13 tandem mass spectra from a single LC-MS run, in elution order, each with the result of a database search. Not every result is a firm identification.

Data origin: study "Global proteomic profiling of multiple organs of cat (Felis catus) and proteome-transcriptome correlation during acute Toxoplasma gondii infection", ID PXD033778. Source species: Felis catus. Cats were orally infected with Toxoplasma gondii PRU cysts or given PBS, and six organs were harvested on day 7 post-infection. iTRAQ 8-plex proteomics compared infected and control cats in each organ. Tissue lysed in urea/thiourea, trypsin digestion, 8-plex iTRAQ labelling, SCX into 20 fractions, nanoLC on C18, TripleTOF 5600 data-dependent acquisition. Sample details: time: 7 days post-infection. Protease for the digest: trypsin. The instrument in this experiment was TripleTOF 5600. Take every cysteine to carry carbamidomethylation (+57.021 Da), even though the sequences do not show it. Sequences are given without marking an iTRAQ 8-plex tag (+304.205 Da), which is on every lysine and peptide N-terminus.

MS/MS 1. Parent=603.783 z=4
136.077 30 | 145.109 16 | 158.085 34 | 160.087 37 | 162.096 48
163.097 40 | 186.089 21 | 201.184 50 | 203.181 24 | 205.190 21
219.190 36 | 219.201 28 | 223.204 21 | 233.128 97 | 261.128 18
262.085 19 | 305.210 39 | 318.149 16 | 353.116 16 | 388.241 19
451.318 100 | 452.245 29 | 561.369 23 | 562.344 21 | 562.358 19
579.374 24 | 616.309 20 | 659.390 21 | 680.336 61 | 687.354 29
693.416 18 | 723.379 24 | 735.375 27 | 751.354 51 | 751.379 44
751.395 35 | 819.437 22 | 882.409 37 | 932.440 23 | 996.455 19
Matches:
  M[+15.9949]GGGGAMNM[+15.9949]GDPYGSGGQK (fairly high, 90%)
Calculated monoisotopic mass: 2411.1129 Da; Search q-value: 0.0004
Matched peaks: Y immonium (136.077) | int GGA (186.089) | tag ion (305.210) | y1 (451.318) | b1 (452.245) | y2-18 (561.369) | y2-17 (562.344) | y2 (579.374) | b5 (680.336) | y4 (693.416) | a6 (723.379) | b6 (751.379) | b7 (882.409) | b8 (996.455)

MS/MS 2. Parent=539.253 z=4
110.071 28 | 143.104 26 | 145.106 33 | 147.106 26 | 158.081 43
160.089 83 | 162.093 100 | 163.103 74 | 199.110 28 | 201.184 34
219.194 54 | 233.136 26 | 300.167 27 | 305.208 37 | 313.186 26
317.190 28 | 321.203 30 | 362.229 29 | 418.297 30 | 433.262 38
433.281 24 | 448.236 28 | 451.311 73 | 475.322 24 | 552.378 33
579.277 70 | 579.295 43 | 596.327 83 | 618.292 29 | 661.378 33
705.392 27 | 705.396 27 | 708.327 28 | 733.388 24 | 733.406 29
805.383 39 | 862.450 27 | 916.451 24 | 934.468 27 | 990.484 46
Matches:
  QYHEQEETPEMMAAR (high, 99%)
Calculated monoisotopic mass: 2152.9824 Da; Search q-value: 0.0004
Matched peaks: H immonium (110.071) | y3-17 (300.167) | y3 (317.190) | y4 (448.236) | y5 (579.277) | b2 (596.327) | a3 (705.396) | y6 (708.327) | b3 (733.388) | y7 (805.383) | b4 (862.450) | b5 (990.484)

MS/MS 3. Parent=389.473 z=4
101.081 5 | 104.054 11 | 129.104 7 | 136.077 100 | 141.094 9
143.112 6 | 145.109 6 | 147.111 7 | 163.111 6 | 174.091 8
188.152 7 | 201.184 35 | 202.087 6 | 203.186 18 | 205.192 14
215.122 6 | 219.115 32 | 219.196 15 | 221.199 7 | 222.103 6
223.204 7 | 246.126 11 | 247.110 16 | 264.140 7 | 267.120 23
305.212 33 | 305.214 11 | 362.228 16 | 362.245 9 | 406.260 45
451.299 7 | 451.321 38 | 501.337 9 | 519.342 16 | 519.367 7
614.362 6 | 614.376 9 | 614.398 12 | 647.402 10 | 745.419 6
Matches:
  TIQYMYK (high, 99%)
Calculated monoisotopic mass: 1553.8737 Da; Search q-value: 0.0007
Matched peaks: M immonium (104.054) | Y immonium (136.077) | tag ion (305.212) | b1 (406.260) | y1 (451.321) | b2-18 (501.337) | b2 (519.342) | y2 (614.376) | b3 (647.402) | y3 (745.419)

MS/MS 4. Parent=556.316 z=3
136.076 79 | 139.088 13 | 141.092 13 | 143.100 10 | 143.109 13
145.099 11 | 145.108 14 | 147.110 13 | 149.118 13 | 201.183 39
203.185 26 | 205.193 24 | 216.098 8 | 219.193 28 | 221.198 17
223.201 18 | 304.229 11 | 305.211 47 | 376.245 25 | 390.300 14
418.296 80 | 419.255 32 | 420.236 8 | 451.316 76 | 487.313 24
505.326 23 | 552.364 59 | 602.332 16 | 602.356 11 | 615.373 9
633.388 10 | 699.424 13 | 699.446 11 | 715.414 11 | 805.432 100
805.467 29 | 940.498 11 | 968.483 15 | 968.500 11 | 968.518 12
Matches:
  LSQGDYFTK (high, 99%)
Calculated monoisotopic mass: 1665.9187 Da; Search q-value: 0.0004
Matched peaks: Y immonium (136.076) | int SQ (216.098) | tag ion (305.211) | a1 (390.300) | b1 (418.296) | y1 (451.316) | b2-18 (487.313) | b2 (505.326) | y2 (552.364) | b3-18 (615.373) | b3 (633.388) | y3 (699.424) | b5 (805.432) | a6 (940.498) | b6 (968.500)

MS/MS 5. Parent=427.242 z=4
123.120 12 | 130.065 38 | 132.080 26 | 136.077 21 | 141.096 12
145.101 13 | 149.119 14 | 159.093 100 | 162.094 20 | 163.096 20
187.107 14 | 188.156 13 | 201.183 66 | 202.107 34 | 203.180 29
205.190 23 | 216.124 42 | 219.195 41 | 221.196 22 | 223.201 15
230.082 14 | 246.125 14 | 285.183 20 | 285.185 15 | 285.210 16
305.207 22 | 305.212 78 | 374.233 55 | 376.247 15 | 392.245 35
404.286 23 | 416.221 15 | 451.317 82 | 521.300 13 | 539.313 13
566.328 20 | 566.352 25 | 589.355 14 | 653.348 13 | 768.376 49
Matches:
  VQGFQVEYK (low, 45%)
  something unlisted (low, 55%)
Matched peaks: Y immonium (136.077) | tag ion (305.212) | b1 (404.286) | y1 (451.317) | b3 (589.355)

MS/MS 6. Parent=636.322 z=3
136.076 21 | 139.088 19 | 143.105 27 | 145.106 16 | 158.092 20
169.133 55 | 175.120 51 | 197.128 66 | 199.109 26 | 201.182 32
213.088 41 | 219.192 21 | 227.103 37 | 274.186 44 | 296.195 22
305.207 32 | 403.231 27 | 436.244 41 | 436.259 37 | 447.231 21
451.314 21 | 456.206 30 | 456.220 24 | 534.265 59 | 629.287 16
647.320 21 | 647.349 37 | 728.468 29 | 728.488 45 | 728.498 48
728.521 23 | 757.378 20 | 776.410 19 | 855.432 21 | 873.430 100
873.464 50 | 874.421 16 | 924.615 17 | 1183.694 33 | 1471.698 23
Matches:
  MPLDDLDREDEVR (fairly high, 90%)
Calculated monoisotopic mass: 1905.9409 Da; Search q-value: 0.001
Matched peaks: y1-17 (158.092) | y1 (175.120) | y2 (274.186) | y3 (403.231) | b1 (436.259) | y5-18 (629.287) | y12 (1471.698)

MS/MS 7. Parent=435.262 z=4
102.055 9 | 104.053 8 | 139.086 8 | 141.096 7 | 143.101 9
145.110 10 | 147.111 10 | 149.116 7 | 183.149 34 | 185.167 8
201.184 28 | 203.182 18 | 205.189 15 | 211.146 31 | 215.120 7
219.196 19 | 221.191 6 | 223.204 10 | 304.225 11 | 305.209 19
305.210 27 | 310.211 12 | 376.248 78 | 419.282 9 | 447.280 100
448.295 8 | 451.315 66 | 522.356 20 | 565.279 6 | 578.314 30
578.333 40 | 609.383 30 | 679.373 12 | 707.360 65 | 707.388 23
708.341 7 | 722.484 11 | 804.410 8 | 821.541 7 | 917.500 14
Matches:
  AAMEPIVISAK (high, 99%)
Calculated monoisotopic mass: 1737.0320 Da; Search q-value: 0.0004
Matched peaks: E immonium (102.055) | M immonium (104.053) | tag ion (305.210) | int PIV (310.211) | b1 (376.248) | a2 (419.282) | b2 (447.280) | y1 (451.315) | y2 (522.356) | b3 (578.333) | y3 (609.383) | a4 (679.373) | b4 (707.360) | y4 (722.484) | b5 (804.410) | y5 (821.541) | b6 (917.500)

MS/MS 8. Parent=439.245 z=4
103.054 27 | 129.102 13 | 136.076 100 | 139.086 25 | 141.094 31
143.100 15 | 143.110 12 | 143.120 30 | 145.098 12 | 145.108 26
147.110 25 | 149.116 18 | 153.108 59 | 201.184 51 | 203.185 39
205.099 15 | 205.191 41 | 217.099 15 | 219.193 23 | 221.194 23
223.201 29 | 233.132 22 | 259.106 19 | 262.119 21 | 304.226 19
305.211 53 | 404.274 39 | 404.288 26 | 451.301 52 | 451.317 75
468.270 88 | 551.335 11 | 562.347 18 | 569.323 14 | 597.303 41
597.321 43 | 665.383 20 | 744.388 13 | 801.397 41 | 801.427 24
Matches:
  YEFGIFNQK (high, 99%)
Calculated monoisotopic mass: 1752.9660 Da; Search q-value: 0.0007
Matched peaks: Y immonium (136.076) | tag ion (305.211) | y1 (451.317) | b1 (468.270) | y2-17 (562.347) | a2 (569.323) | b2 (597.321) | b3 (744.388) | b4 (801.397)

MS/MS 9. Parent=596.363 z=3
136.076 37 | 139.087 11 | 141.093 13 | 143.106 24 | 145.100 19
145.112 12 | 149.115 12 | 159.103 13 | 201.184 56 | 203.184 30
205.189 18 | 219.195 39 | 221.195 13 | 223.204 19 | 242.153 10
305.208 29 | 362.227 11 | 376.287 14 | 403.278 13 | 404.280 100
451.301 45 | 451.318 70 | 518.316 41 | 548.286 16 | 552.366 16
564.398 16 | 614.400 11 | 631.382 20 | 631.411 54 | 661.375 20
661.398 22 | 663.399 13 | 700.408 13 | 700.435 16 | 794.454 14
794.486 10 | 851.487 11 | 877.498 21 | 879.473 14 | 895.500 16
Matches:
  VGGIYTVIQTK (low, 50%)
  VGGIYTVLQTK (low, 50%)
Leucine and isoleucine cannot be told apart here.
Matched peaks, taking the likeliest candidate: Y immonium (136.076) | a1 (376.287) | b1 (404.280) | y1 (451.318) | b3 (518.316) | y2 (552.366) | b4 (631.411) | y3-17 (663.399) | b5 (794.486) | b6-18 (877.498)

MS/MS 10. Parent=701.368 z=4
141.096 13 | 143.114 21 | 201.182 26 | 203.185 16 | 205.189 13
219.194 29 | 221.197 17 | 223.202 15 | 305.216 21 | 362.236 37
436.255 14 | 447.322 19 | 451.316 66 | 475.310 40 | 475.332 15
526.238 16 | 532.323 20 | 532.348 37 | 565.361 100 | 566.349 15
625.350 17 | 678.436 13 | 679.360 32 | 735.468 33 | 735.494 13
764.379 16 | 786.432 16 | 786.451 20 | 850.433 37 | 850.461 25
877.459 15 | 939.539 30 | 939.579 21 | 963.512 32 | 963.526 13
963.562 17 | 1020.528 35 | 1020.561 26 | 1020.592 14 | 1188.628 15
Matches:
  GIGM[+15.9949]GNIGPAGMGMEGIGFGINK (high, 99%)
Calculated monoisotopic mass: 2801.4488 Da; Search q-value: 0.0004
Matched peaks: b1 (362.236) | a2 (447.322) | y1 (451.316) | b2 (475.310) | b3 (532.348) | y2 (565.361) | y3 (678.436) | y4 (735.468) | b6 (850.433) | y6 (939.539) | b7 (963.526) | b8 (1020.561) | b10 (1188.628)

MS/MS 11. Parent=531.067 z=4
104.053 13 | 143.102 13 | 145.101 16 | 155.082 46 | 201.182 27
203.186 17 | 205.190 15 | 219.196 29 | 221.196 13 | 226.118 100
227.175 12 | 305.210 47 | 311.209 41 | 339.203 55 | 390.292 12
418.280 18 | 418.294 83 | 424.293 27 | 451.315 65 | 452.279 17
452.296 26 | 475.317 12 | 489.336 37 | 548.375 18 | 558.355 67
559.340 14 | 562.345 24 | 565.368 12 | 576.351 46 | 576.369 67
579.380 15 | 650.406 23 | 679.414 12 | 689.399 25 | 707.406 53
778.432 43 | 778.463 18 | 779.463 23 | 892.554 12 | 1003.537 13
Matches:
  IASMAPGALLLEAQK (high, 99%)
Calculated monoisotopic mass: 2120.2489 Da; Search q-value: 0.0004
Matched peaks: M immonium (104.053) | int PG (155.082) | int APG (226.118) | int LL (227.175) | tag ion (305.210) | int PGAL (339.203) | b1 (418.294) | y1 (451.315) | b2 (489.336) | a3 (548.375) | b3-18 (558.355) | y2-17 (562.345) | int PGALLL (565.368) | b3 (576.369) | y2 (579.380) | y3 (650.406) | a4 (679.414) | b4-18 (689.399) | b4 (707.406) | b5 (778.432) | y4 (779.463) | y5 (892.554) | b8 (1003.537)

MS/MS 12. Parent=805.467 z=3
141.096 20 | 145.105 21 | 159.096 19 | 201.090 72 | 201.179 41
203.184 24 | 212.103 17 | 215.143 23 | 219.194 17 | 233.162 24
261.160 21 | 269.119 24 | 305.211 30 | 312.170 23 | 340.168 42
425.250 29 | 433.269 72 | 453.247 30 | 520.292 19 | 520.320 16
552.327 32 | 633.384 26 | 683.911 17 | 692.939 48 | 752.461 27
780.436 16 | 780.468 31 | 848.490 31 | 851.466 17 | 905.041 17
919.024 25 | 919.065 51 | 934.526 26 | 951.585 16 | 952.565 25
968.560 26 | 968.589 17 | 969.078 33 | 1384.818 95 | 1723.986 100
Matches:
  QSLFATKPGGGALVFLEA (fairly high, 90%)
Calculated monoisotopic mass: 2413.3831 Da; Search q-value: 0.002
Matched peaks: y2-18 (201.090) | int PGG (212.103) | tag ion (305.211) | b1 (433.269) | int PGGGAL (453.247) | b2 (520.292) | b3 (633.384) | b7-18^2 (683.911) | a4 (752.461) | b4 (780.468) | b13^2 (919.024) | b6-18 (934.526) | b14^2 (968.589) | b7 (1384.818) | b12 (1723.986)

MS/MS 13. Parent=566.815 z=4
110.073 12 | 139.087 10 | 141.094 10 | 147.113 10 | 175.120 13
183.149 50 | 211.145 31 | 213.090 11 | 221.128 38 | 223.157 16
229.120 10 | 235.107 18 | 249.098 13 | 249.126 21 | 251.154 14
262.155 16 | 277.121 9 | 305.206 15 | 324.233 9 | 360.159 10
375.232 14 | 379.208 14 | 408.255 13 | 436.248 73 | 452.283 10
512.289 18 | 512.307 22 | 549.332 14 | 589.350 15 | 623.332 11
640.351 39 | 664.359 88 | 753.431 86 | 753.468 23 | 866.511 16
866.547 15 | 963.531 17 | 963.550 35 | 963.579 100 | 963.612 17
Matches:
  MLDFETFLPILQHISR (high, 99%)
Calculated monoisotopic mass: 2263.2342 Da; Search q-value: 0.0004
Matched peaks: H immonium (110.073) | y1 (175.120) | y2 (262.155) | y3 (375.232) | int LQH (379.208) | a1 (408.255) | b1 (436.248) | int PILQ (452.283) | y4 (512.289) | b2 (549.332) | y5-17 (623.332) | y5 (640.351) | b3 (664.359) | y6 (753.431) | y7 (866.511) | y8 (963.579)